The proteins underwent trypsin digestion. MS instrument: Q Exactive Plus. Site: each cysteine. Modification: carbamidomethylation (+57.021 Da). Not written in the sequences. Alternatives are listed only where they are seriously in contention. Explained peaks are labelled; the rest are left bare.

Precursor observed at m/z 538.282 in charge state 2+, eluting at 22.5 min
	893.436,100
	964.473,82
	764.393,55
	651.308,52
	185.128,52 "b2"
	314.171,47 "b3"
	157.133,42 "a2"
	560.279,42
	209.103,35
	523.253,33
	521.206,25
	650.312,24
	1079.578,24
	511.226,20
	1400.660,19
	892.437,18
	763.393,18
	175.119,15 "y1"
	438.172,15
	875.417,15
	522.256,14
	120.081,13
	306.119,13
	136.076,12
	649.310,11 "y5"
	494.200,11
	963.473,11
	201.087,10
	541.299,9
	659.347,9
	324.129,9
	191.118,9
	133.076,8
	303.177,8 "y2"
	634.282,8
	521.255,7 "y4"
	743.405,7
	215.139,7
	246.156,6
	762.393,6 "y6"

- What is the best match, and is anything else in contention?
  {"IAELQSMQR": "99%"}

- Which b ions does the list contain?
  b2 and b3.

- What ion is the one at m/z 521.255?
  You are looking at y4 at m/z 521.255, which corresponds to the last 4 residues (SMQR), charge 1+.